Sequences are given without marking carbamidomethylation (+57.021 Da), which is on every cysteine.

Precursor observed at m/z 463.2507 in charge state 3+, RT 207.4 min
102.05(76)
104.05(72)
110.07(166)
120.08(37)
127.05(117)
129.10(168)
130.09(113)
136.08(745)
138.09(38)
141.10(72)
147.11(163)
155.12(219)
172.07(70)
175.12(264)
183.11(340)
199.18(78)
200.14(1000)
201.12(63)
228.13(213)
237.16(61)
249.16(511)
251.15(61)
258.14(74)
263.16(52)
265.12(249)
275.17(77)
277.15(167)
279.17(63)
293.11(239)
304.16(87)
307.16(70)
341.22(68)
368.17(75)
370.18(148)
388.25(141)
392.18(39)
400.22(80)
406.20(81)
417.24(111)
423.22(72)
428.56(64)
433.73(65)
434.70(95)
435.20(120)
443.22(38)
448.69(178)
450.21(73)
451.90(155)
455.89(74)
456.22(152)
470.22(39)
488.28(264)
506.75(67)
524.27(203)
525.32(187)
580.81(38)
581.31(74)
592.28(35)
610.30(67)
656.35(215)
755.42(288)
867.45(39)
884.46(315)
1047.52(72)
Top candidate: NLLYEVMHLQK [99%]
Modifications: none; Calculated monoisotopic mass: 1386.7330 Da; Error: -1.9 ppm; Intensity explained: 64%; Organism: Homo sapiens; Order taken from the database: N1-L2
Assigned peaks: 200.14 = a_2, 136.08 = imm(Y), 249.16 = LY-CO internal, 884.46 = y_7, 755.42 = y_6, 265.12 = YE-CO internal, 293.11 = YE internal, 656.35 = y_5, 228.13 = b_2, 524.27 = y_8(2+), 525.32 = y_4, 129.10 = y_1-H2O, 277.15 = LY internal, 110.07 = imm(H), 147.11 = y_1, 388.25 = y_3, 130.09 = y_1-NH3, 406.20 = LYE internal, 275.17 = y_2, 102.05 = imm(E), 368.17 = VMH internal, 258.14 = y_2-NH3, 1047.52 = y_8, 104.05 = imm(M), 341.22 = b_3, 433.73 = y_7-H2O(2+), 251.15 = HL internal, 263.16 = y_4(2+), 392.18 = YEV internal, 867.45 = y_7-NH3, 138.09 = y_2(2+), 580.81 = y_9(2+)

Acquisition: Origin (species): Homo sapiens. Recorded for this sample: strain: K562; treatment: none (nuclear proteome); extract: nuclear extract, FASP digest; method: label-free, SAX fractionation; fraction: SAX pH 8. The experiment used HCD for fragmentation.